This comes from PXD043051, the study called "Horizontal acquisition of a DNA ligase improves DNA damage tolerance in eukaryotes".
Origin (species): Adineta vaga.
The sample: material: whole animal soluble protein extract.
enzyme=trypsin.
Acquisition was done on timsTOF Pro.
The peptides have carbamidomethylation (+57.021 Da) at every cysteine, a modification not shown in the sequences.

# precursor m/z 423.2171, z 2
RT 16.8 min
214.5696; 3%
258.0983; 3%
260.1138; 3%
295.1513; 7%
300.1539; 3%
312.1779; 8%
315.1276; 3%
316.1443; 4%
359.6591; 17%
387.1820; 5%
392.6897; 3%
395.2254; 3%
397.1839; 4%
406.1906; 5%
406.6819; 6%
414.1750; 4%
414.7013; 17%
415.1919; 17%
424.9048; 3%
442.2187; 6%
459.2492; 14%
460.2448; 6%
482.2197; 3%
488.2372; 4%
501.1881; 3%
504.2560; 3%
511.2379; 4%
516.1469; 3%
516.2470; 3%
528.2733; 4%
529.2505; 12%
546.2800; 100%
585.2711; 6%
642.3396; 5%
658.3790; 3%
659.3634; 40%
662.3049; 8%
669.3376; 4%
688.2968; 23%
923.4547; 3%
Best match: DAISFHR - very likely, 95%
Modified residues: none
Share of listed intensity explained: 60%
Neutral mass: 844.420 Da
Order not shown by the fragments: D1-A2, H6-R7
What each peak is:
y2	312.1779
y3	459.2492
y4	546.2800
y5	659.3634
b3	300.1539
b4	387.1820
y2-17	295.1513
y3-17	442.2187
y4-18	528.2733
y4-17	529.2505
y5-17	642.3396
b5-18	516.2470
p-17^2+	414.7013